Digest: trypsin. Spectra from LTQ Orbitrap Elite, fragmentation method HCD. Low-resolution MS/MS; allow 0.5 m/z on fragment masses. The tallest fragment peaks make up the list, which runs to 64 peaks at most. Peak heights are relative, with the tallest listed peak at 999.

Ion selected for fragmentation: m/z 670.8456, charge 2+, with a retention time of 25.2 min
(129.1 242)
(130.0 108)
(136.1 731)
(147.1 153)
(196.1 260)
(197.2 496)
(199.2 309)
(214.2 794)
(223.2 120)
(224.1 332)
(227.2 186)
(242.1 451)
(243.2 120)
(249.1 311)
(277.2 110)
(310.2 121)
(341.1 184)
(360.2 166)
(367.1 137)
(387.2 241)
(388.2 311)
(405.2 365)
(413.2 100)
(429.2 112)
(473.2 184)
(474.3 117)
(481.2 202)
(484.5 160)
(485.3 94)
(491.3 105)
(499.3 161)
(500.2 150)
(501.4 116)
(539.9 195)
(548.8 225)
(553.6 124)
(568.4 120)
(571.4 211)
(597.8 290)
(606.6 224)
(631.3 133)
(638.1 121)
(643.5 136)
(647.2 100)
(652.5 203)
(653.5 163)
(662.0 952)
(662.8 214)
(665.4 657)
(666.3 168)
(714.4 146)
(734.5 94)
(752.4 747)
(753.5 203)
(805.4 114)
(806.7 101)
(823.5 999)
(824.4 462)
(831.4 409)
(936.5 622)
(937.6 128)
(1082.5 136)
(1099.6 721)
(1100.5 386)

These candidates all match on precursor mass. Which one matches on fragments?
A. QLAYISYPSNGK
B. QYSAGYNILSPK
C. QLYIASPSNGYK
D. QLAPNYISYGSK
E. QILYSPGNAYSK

Candidate C, QLYIASPSNGYK.

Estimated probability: 99%
Fragment matches: 147.1 y1, 310.2 y2, 367.1 y3, 481.2 y4, 568.4 y5, 665.4 y6, 752.4 y7, 823.5 y8, 936.5 y9, 1099.6 y10, 242.1 b2, 405.2 b3, 129.1 y1-H2O, 805.4 y8-H2O, 1082.5 y10-NH3, 224.1 b2-H2O, 387.2 b3-H2O, 388.2 b3-NH3, 571.4 b5-H2O, 214.2 a2, 662.0 precursor-H2O^2+, 136.1 Imm-Y, 666.3 y6 13C, 753.5 y7 13C, 824.4 y8 13C, 937.6 y9 13C, 1100.5 y10 13C